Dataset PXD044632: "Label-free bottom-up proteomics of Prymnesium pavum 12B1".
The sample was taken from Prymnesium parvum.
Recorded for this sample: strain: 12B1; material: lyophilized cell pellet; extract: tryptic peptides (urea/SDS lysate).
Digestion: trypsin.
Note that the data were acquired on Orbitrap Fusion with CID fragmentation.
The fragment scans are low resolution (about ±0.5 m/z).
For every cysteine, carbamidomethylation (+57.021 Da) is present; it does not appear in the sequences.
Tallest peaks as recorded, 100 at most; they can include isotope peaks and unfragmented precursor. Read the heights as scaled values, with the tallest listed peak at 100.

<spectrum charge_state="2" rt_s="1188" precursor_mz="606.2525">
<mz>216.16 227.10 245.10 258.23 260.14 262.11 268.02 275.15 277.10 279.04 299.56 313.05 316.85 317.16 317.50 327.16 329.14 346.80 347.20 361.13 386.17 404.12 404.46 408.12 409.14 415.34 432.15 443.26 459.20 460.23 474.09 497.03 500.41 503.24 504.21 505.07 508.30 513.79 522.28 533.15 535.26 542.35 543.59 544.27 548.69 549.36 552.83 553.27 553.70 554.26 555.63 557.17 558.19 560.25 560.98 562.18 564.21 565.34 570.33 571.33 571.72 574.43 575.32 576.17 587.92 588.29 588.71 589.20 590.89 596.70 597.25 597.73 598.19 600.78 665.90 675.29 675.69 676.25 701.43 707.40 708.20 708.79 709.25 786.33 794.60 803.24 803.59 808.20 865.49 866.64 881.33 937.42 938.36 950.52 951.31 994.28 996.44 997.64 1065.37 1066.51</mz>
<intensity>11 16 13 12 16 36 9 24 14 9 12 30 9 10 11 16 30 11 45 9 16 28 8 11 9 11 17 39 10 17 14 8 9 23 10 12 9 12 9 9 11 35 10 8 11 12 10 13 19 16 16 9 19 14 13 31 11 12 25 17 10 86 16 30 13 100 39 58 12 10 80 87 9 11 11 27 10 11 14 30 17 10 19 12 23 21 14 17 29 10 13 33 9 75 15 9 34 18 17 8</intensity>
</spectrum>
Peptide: TCM[Oxidation]QGDVEQK (firm)
Mods: oxidation on M3
Formula: C46H78N14O20S2
Calculated mass: 1210.4958 Da
Error: -4.4 ppm
Backbone bonds with an ion: 7 of 9
Protein: Mitochondrial carrier protein (AB1Y20_020160, A0AB34JWA7)
Residues: 208-217
Organism: Prymnesium parvum
Order not fixed by the main ion series: T1-C2, G5-D6
Interpreted peaks:
b_2	262.11
y_2	275.15
y_3-H2O	386.17
y_3	404.12
b_3	409.14
y_4	503.24
y_4 isotope	504.21
b_5-H2O	576.17
prec-H2O^2	597.25
y_6	675.29
b_6	709.25
y_7-NH3	786.33
b_7	808.20
b_8	937.42
b_8 isotope	938.36
y_8	950.52
b_9	1065.37
b_9 isotope	1066.51